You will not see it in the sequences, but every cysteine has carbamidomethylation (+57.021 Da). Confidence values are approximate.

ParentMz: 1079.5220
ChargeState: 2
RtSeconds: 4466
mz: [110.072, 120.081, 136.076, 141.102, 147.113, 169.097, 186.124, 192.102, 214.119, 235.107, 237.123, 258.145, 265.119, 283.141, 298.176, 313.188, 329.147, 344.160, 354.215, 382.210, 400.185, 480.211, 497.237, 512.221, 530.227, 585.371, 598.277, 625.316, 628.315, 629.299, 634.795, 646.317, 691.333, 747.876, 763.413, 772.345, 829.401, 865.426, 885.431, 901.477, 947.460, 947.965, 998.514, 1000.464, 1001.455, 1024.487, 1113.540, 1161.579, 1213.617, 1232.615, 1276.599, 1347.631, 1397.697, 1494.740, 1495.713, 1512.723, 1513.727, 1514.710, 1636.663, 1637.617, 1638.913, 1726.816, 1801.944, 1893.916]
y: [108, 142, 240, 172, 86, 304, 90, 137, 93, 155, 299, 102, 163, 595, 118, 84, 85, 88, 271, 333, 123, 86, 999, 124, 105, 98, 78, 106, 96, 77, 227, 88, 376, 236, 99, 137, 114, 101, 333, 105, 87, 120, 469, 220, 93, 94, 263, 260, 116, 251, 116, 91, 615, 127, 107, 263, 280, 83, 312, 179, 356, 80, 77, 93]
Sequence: YTPANVDPYLCTHLIYAF
Estimated probability: 0.90
Other candidates: n/a
Formula: C102H144N22O28S
Calculated monoisotopic mass: 2157.0241 Da
Mass error: +2.5 ppm
Explained intensity: 44%
Protein: Chitinase, acidic.3 isoform X1 (chia.3, A0AC58GPZ0)
Protein positions: 40-57
Neutral mass: 2157.029 Da
Specificity: one end was not made by the enzyme
Order not shown by the fragments: Y1-T2, P3-V6, P8-L10, C11-T12, H13-I15, A17-F18
Marked peaks: internal PANVD (497.237), y11 (1397.697), internal PAN (283.141), internal PANV (382.210), y2 (237.123), y12 isotope (1513.727), y12 (1512.723), immonium Y (136.076), b2 (265.119), immonium F (120.081), internal PYLCTH (772.345), y3 (400.185), y16++ isotope (947.965), immonium H (110.072), b5-NH3 (530.227), y6 (763.413), b6-H2O (628.315), y8 (1024.487), y16 (1893.916), b3-H2O (344.160), b6 (646.317), y16++ (947.460), internal NVD (329.147), b6-NH3 (629.299)

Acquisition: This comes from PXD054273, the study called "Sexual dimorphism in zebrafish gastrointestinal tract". organism=Danio rerio. GI tract homogenized in 1% SDS with sonication; proteins run ~2 cm into 12% SDS-PAGE, in-gel reduction, alkylation and trypsin digestion; peptides extracted with formic acid/acetonitrile; label-free LC-MS/MS on Q Exactive HF. The sample: material: gastrointestinal tract. Proteins were proteolysed with trypsin. Acquired on Q Exactive HF with HCD.